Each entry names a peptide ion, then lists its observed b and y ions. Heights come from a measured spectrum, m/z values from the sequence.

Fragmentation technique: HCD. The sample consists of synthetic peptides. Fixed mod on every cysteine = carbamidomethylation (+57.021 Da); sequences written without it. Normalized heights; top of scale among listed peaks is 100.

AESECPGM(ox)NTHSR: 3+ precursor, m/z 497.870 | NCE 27
175.119 2 y1
201.087 39 b2
262.151 5 y2
288.119 8 b3
381.172 3 y6^2
399.210 5 y3
409.682 8 y7^2
458.209 75 y8^2
538.224 61 y9^2
602.745 8 y10^2
614.300 3 y5
646.261 100 y11^2
710.783 4 y12^2
818.357 4 y7
915.410 26 y8
1075.441 3 y9

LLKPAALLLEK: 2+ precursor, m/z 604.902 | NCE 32
147.113 5 y1
227.175 7 b2
276.155 4 y2
355.270 1 b3
389.239 5 y3
427.771 9 y8^2
491.818 26 y9^2
502.324 6 y4
594.397 4 b6
615.408 4 y5
686.445 4 y6
707.481 6 b7
757.482 7 y7
854.535 100 y8
982.630 12 y9
1095.714 1 y10

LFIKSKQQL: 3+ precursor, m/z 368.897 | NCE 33
132.102 43 y1
260.160 13 y2
261.160 59 b2
366.224 45 y6^2
374.244 2 b3
388.219 15 y3
422.766 15 y7^2
423.266 8 b7^2
496.300 9 y8^2
516.314 21 y4
589.371 2 b5
603.346 65 y5
731.441 100 y6
844.525 7 y7
845.524 3 b7

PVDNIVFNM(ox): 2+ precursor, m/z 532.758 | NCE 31
166.053 91 y1
197.128 18 b2
280.096 64 y2
312.155 27 b3
426.198 55 b4
427.165 36 y3
539.282 100 b5
638.351 55 b6